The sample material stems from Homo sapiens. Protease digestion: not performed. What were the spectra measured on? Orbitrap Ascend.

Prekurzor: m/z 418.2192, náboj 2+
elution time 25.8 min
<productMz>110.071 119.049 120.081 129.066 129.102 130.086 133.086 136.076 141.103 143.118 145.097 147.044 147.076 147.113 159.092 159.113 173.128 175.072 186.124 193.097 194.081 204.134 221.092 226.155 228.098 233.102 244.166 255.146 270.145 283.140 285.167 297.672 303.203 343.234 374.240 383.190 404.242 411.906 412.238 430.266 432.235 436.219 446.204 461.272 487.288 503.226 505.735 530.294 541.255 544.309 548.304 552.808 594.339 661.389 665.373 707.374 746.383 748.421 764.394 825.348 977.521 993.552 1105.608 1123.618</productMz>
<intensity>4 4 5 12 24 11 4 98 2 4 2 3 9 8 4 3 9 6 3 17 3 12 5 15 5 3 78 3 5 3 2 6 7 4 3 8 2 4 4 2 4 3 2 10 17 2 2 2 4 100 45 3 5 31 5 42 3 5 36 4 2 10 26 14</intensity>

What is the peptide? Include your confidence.
AGYGGSVPK, 99%

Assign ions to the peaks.
b2 = 129.066, y1-H2O = 129.102, y1-NH3 = 130.086, imm(Y) = 136.076, y1 = 147.113, GY-CO internal = 193.097, GY internal = 221.092, y2-H2O = 226.155, y2 = 244.166, y3 = 343.234, y4 = 430.266, y5 = 487.288, y6 = 544.309, y7 = 707.374, y8-H2O = 746.383, y8 = 764.394
Apparently also in the isolation window: SSLSSAVGK [z=2] - b2 = 175.072, y2 = 204.134, y3 = 303.203, y4 = 374.240, y5 = 461.272, y6 = 548.304, y7 = 661.389, y8 = 748.421